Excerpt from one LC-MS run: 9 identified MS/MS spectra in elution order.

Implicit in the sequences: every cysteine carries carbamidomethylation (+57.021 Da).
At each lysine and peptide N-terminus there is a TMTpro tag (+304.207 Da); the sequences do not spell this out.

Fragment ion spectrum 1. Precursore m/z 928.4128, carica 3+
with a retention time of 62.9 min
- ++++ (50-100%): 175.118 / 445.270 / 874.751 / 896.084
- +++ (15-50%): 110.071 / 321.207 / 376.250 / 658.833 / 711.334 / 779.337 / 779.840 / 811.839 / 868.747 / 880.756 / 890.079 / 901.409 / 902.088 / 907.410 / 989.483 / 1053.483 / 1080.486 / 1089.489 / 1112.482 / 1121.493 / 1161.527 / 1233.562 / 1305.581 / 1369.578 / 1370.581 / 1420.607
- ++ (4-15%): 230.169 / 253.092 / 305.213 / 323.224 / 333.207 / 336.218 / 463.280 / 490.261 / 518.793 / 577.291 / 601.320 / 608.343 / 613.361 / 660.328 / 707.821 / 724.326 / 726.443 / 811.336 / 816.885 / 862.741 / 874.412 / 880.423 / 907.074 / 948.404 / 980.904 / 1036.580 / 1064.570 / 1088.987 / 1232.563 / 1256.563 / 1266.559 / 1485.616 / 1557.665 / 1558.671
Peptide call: AS(ph)PALGSGHHDGSGDSLEM(ox)SSLDR (strong)
Molecular formula: C103[13C]7H177N32[15N]2O46PS
Calculated mass: 2782.2190 Da
Order not shown by the fragments: S2-A4, L5-H9, H10-D11, G12-S13, G14-D15, S16-E18, S21-D23
Assigned peaks: 110.07 = imm. H, 175.12 = y1, 305.21 = whole tag, 376.25 = b1, 445.27 = b2-H3PO4, 490.26 = y4, 577.29 = y5, 601.32 = b10-H3PO4^2, 613.36 = b4-H3PO4, 658.83 = b11-H3PO4^2, 660.33 = y6-CH4SO, 707.82 = b11^2, 711.33 = b4, 724.33 = y6, 726.44 = b5-H3PO4, 779.34 = y15-CH4SO^2, 779.84 = b13^2, 811.34 = y15^2, 811.84 = y15^2 iso1, 816.89 = b15-H3PO4^2, 907.07 = prec-CH4SO^3, 989.48 = y9-CH4SO, 1053.48 = y9, 1064.57 = b9-H3PO4, 1112.48 = y22-NH3^2, 1161.53 = y11-CH4SO, 1305.58 = y13-CH4SO, 1369.58 = y13, 1370.58 = y13 iso1, 1420.61 = y14-CH4SO, 1557.67 = y15-CH4SO, 1558.67 = y15-CH4SO iso1

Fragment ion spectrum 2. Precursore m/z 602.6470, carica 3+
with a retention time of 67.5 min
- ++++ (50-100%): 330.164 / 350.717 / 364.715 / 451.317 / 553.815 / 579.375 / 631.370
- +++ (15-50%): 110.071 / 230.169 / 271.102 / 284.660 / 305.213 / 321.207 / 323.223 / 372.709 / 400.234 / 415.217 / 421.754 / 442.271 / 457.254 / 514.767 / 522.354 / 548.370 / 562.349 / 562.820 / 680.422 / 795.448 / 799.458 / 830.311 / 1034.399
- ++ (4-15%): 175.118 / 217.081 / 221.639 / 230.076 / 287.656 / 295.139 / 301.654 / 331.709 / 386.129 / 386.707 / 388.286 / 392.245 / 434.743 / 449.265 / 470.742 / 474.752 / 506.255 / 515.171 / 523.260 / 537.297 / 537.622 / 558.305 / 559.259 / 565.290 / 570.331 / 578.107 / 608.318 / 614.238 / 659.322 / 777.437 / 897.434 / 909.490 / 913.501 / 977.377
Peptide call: SGLS(ph)PANDTGAK (very strong)
Molecular formula: C61[13C]14H127N16[15N]4O28P
Calculated mass: 1804.9217 Da
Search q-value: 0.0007
Order not shown by the fragments: S4-A6
Assigned peaks: 305.21 = whole tag, 331.71 = y4-H2O^2, 392.25 = b1, 449.27 = b2, 451.32 = y1, 522.35 = y2, 562.35 = b3, 579.38 = y3, 631.37 = b4-H3PO4, 680.42 = y4, 777.44 = y5-H2O, 795.45 = y5, 799.46 = b6-H3PO4, 897.43 = b6, 909.49 = y6, 913.50 = b7-H3PO4

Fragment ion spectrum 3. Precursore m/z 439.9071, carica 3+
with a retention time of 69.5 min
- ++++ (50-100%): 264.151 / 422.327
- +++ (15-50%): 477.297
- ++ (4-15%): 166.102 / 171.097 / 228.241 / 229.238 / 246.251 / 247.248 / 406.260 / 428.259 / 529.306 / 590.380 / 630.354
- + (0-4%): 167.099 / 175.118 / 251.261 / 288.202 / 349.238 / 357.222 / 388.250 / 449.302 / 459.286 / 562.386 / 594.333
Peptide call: TAITTAS(ph)IR (strong); or TAITT(ph)ASIR (very weak)
The peaks do not settle the modification site.
Molecular formula: C47[13C]7H98N13[15N]2O20P
Calculated mass: 1316.7026 Da
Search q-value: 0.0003
Order not shown by the fragments: T4-S7
Assigned peaks, assuming the first: 175.12 = y1, 288.20 = y2, 357.22 = y3-H3PO4, 406.26 = b1, 428.26 = y4-H3PO4, 449.30 = a2, 459.29 = b2-H2O, 477.30 = b2, 529.31 = y5-H3PO4, 562.39 = a3, 590.38 = b3, 630.35 = y6-H3PO4

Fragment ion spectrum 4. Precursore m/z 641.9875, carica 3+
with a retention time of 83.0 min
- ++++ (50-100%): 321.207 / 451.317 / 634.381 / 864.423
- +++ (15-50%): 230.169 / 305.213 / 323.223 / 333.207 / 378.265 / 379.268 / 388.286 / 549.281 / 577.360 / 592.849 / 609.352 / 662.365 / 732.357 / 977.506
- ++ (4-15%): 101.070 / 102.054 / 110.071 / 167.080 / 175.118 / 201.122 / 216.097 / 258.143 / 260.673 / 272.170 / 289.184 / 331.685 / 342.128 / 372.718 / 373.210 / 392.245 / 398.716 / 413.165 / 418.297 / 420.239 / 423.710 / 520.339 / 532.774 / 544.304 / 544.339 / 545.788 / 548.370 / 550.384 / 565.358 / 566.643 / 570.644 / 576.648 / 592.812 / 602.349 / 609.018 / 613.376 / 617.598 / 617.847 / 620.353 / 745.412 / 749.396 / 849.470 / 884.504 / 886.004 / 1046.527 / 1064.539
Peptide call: DELSDISQGGS(ph)K (very strong)
Molecular formula: C65[13C]14H133N16[15N]4O32P
Calculated mass: 1922.9483 Da
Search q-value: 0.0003
Order not shown by the fragments: G9-S11
Assigned peaks: 101.07 = imm. Q, 102.05 = imm. E, 201.12 = int. LS, 216.10 = int. SQ, 260.67 = y2-H3PO4^2, 289.18 = y3-H3PO4^2, 305.21 = whole tag, 392.25 = a1, 420.24 = b1, 451.32 = y1, 520.34 = y2-H3PO4, 549.28 = b2, 577.36 = y3-H3PO4, 662.37 = b3, 732.36 = y4, 749.40 = b4, 849.47 = y6-H3PO4, 864.42 = b5, 977.51 = b6, 1046.53 = b7-H2O, 1064.54 = b7

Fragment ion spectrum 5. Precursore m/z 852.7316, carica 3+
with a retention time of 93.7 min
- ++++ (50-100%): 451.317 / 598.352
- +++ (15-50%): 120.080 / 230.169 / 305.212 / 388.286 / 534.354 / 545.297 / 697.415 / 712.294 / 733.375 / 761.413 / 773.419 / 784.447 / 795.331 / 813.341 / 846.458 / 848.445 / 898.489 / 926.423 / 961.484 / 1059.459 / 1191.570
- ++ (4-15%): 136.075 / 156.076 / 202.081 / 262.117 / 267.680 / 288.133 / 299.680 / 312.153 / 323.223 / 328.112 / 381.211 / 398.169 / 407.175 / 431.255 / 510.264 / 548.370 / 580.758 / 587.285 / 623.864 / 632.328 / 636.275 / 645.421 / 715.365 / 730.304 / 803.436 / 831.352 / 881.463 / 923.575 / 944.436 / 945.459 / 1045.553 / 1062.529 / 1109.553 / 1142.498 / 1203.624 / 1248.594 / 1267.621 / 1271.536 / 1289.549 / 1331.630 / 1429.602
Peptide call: GS(ph)NSTLDTEGTFNSYM(ox)K (very strong)
Molecular formula: C93[13C]14H169N22[15N]4O41PS
Calculated mass: 2555.1748 Da
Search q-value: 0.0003
Order not shown by the fragments: G1-S4, T8-E9, G10-T11, F12-N13
Assigned peaks: 120.08 = imm. F, 136.08 = imm. Y, 202.08 = int. NS, 262.12 = int. FN, 267.68 = y2-CH4SO^2, 299.68 = y2^2, 305.21 = whole tag, 381.21 = y3^2, 431.26 = b2-H3PO4, 451.32 = y1, 534.35 = y2-CH4SO, 545.30 = b3-H3PO4, 598.35 = y2, 632.33 = b4-H3PO4, 697.42 = y3-CH4SO, 712.29 = b4-H2O, 730.30 = b4, 733.38 = b5-H3PO4, 761.41 = y3, 784.45 = y4-CH4SO, 813.34 = b5-H2O, 831.35 = b5, 846.46 = b6-H3PO4, 848.45 = y4, 898.49 = y5-CH4SO, 926.42 = b6-H2O, 944.44 = b6, 945.46 = y5-NH3, 961.48 = b7-H3PO4, 1045.55 = y6-CH4SO, 1059.46 = b7, 1062.53 = b8-H3PO4, 1109.55 = y6, 1142.50 = b8-H2O, 1191.57 = b9-H3PO4, 1203.62 = y8-CH4SO, 1248.59 = b10-H3PO4, 1267.62 = y8, 1271.54 = b9-H2O, 1289.55 = b9, 1429.60 = b11-H2O

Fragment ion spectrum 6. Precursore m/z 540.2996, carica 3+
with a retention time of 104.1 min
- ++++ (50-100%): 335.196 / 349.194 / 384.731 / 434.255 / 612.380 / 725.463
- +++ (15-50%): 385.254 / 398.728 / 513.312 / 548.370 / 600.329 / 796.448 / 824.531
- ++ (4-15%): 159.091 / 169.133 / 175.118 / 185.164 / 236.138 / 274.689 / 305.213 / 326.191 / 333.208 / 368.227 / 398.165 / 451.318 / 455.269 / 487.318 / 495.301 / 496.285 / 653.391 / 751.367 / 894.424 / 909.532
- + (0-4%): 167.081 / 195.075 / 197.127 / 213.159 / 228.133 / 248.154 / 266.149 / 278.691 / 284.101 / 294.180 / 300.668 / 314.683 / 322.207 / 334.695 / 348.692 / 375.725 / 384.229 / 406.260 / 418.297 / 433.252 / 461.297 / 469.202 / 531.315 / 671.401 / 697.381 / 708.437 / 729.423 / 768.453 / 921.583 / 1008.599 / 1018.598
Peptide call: EPS(ph)PVLVQPLR (very strong)
Molecular formula: C64[13C]7H121N16[15N]2O22P
Calculated mass: 1617.8816 Da
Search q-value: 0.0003
Order not shown by the fragments: P2-S3, P9-L10
Assigned peaks: 169.13 = int. PV-CO, 175.12 = y1, 185.16 = int. VL-CO, 197.13 = int. PV, 213.16 = int. VL, 228.13 = int. VQ, 305.21 = whole tag, 368.23 = y3-NH3, 385.25 = y3, 406.26 = a1, 434.26 = b1, 461.30 = y8^2, 495.30 = y4-H2O, 496.29 = y4-NH3, 513.31 = y4, 600.33 = b3-H3PO4, 612.38 = y5, 697.38 = b4-H3PO4, 708.44 = y6-NH3, 725.46 = y6, 796.45 = b5-H3PO4, 824.53 = y7, 894.42 = b5, 909.53 = b6-H3PO4, 921.58 = y8, 1008.60 = b7-H3PO4

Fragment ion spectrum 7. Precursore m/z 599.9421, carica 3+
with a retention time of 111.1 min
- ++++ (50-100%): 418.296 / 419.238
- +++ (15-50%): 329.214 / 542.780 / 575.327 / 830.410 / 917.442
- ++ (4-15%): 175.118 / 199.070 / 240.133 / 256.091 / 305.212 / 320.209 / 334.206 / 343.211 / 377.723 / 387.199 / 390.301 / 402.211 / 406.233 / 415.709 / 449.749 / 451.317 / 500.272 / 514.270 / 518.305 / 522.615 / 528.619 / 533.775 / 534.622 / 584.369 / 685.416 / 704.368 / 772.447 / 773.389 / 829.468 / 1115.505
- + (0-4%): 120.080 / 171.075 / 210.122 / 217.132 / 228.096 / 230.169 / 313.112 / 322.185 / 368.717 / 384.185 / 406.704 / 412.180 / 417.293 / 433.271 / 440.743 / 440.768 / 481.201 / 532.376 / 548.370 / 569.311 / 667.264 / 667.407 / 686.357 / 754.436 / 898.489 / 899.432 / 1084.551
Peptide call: LPS(ph)TSGS(ph)EGVPFR (strong); or LPST(ph)SGS(ph)EGVPFR (very weak)
The peaks do not settle the modification site.
Molecular formula: C66[13C]7H119N17[15N]2O29P2
Calculated mass: 1796.8072 Da
Order not shown by the fragments: P2-S7
Assigned peaks, assuming the first: 120.08 = imm. F, 175.12 = y1, 210.12 = y3^2, 305.21 = whole tag, 322.19 = y2, 387.20 = y7-H3PO4^2, 390.30 = a1, 402.21 = y3-NH3, 415.71 = y8-H3PO4^2, 418.30 = b1, 419.24 = y3, 518.31 = y4, 575.33 = y5, 584.37 = b3-H3PO4, 685.42 = b4-H3PO4, 686.36 = y6-H2O, 704.37 = y6, 772.45 = b5-H3PO4, 773.39 = y7-H3PO4, 829.47 = b6-H3PO4, 830.41 = y8-H3PO4, 917.44 = y9-H3PO4

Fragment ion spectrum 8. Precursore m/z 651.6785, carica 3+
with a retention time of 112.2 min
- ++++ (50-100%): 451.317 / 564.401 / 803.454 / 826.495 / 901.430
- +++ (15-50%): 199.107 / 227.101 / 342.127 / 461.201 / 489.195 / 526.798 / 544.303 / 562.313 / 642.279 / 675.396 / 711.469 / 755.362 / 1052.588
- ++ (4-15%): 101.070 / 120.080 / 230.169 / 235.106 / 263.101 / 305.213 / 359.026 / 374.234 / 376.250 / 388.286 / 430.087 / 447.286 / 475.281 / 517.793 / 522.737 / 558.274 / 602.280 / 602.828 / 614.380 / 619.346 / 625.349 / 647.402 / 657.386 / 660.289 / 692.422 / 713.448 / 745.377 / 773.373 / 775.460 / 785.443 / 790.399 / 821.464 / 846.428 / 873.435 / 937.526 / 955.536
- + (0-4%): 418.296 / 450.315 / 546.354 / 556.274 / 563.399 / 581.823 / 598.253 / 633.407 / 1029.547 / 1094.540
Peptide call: S(ph)TSLQPEDFIK (strong); or ST(ph)SLQPEDFIK (very weak)
The peaks do not settle the modification site.
Molecular formula: C72[13C]14H140N15[15N]4O29P
Calculated mass: 1952.0153 Da
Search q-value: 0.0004
Order not shown by the fragments: S1-S3
Assigned peaks, assuming the first: 101.07 = imm. Q, 120.08 = imm. F, 199.11 = int. PE-CO, 227.10 = int. PE, 235.11 = int. DF-CO, 263.10 = int. DF, 305.21 = whole tag, 342.13 = int. PED, 451.32 = y1, 475.28 = b2-H3PO4, 489.20 = int. PEDF, 517.79 = y6-H2O^2, 526.80 = y6^2, 562.31 = b3-H3PO4, 564.40 = y2, 581.82 = y7-H2O^2, 602.28 = int. PEDFI, 642.28 = b3-H2O, 660.29 = b3, 675.40 = b4-H3PO4, 711.47 = y3, 745.38 = a4, 755.36 = b4-H2O, 773.37 = b4, 803.45 = b5-H3PO4, 826.50 = y4, 873.44 = a5, 901.43 = b5, 937.53 = y5-H2O, 955.54 = y5, 1029.55 = b7-H3PO4, 1052.59 = y6

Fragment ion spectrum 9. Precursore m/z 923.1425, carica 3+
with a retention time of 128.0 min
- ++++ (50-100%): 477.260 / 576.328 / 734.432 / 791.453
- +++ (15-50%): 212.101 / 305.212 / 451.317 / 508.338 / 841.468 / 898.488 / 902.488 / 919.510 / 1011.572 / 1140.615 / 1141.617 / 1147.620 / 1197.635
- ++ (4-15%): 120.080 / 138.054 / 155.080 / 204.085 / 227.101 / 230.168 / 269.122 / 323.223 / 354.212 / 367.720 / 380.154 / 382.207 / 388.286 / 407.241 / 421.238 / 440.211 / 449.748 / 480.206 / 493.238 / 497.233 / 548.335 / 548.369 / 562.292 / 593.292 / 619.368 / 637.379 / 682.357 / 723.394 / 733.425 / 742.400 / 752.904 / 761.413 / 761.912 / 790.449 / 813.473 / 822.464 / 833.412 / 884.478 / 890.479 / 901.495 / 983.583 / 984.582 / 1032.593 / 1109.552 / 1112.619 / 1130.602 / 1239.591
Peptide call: GDVPS(ph)VGLEGPNIDLQGPEGK with an M+1 precursor (very strong)
Molecular formula: C105[13C]14H195N26[15N]4O42P
Calculated mass: 2765.4134 Da
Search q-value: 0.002
Order not shown by the fragments: G1-D2, P4-L8, E9-I13
Assigned peaks: 155.08 = int. GP, 212.10 = int. PN, 227.10 = int. PE, 269.12 = int. GPN, 305.21 = whole tag, 367.72 = y4^2, 382.21 = int. GPNI, 440.21 = int. PNID, 451.32 = y1, 477.26 = b2, 508.34 = y2, 548.34 = a3, 576.33 = b3, 619.37 = y3-H2O, 637.38 = y3, 734.43 = y4, 742.40 = b5-H3PO4, 791.45 = y5, 841.47 = b6-H3PO4, 898.49 = b7-H3PO4, 901.50 = y6-H2O, 902.49 = y6-NH3, 919.51 = y6, 1011.57 = b8-H3PO4, 1032.59 = y7, 1109.55 = b8, 1130.60 = y8-NH3, 1140.62 = b9-H3PO4, 1141.62 = b9-H3PO4 iso1, 1147.62 = y8, 1197.64 = b10-H3PO4

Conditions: Experimental condition: fraction: 6. Proteins were digested with trypsin. The fragments were produced by HCD.